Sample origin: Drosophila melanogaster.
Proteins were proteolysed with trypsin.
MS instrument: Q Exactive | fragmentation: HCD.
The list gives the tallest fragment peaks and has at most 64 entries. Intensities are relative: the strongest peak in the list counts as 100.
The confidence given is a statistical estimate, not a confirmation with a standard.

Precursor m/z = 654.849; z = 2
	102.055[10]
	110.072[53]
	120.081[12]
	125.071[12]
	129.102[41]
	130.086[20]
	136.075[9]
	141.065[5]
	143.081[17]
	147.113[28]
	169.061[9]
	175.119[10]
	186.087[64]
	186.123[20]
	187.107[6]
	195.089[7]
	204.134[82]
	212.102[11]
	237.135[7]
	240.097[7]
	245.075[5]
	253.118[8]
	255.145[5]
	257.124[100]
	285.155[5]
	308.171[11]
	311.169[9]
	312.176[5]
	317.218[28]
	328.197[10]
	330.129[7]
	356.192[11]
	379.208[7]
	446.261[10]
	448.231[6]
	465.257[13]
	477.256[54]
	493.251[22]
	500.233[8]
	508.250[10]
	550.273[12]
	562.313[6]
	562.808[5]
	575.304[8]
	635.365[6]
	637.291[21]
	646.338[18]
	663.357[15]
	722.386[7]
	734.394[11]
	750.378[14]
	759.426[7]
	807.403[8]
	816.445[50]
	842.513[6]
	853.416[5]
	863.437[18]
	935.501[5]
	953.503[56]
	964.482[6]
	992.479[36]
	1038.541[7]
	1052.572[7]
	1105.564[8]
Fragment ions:
147.113  y1
204.134  y2
317.218  y3
446.261  y4
575.304  y5
646.338  y6
759.426  y7
816.445  y8
953.503  y9
477.256  y9++
1052.572  y10
562.313  y11++
186.087  b2
257.124  b3
356.192  b4
493.251  b5
550.273  b6
663.357  b7
734.394  b8
863.437  b9
992.479  b10
1105.564  b11
129.102  y1-H2O
130.086  y1-NH3
186.123  y2-H2O
187.107  y2-NH3
935.501  y9-H2O
169.061  b2-NH3
240.097  b3-NH3
328.197  a4
465.257  a5
635.365  a7
964.482  a10
195.089  internal HG
237.135  internal VH
285.155  internal NAV
308.171  internal AVH
330.129  internal AEE
379.208  internal HGLA
102.055  imm E
110.072  imm H
Top candidate: ANAVHGLAEEIGK
Estimated confidence: very strong, 99%
Molecular formula: C56H93N17O19
Calculated mass: 1307.6834 Da
Matched intensity: 82%
Bonds covered: 11 of 12
Source protein: Putative RNA-binding protein Alsin2 (Alsin2, Q9VVI1)
Position in protein: 128-140
Measured neutral mass: 1307.683 Da
Order not shown by the fragments: A1-N2